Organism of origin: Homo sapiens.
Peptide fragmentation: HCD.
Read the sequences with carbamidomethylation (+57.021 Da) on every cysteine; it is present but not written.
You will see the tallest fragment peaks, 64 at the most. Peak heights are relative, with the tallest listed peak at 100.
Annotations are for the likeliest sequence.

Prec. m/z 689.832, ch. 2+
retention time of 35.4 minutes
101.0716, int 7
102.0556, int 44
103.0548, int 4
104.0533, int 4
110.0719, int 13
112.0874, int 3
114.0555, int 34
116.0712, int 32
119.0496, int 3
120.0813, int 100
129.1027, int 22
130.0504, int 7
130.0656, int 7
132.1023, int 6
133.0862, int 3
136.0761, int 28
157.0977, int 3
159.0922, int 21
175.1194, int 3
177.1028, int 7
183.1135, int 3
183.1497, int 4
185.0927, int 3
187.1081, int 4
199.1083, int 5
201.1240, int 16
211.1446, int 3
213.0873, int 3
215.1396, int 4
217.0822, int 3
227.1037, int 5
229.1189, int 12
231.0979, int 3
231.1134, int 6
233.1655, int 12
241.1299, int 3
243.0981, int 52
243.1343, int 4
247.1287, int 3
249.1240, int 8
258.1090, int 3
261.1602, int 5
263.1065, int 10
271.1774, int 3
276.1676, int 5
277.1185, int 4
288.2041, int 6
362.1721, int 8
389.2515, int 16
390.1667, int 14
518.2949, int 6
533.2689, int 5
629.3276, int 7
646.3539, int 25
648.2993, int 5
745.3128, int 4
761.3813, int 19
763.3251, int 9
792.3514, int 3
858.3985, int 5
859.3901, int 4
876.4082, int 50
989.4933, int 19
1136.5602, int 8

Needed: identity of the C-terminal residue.
Leucine or isoleucine [L/I].

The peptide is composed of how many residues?
It has 11 residues.

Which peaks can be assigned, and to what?
120.08 is imm. F, 243.10 is b2, 876.41 is y7, 102.06 is imm. E, 114.06 is b1, 646.35 is y5, 761.38 is y6, 989.49 is y8, 201.12 is int. LD-CO, 389.25 is y3, 390.17 is b3, 229.12 is int. LD, 233.17 is int. FL-CO, 362.17 is a3, 1136.56 is y9, 249.12 is int. EF-CO, 629.33 is y5-NH3, 101.07 is imm. Q, 288.20 is y2, 132.10 is y1, 518.29 is y4, 858.40 is y7-H2O, 261.16 is int. FL, 277.12 is int. EF, 859.39 is y7-NH3, 231.10 is int. ET, 213.09 is int. ET-H2O, 271.18 is y2-NH3, 112.09 is imm. R-NH3, 258.11 is int. QE

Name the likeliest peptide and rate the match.
- [Acetyl]-AEFLDDQETRL, 0.99

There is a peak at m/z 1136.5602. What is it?
The ion at m/z 1136.5602 is y9, corresponding to the last 9 residues (FLDDQETRL), charge 1+.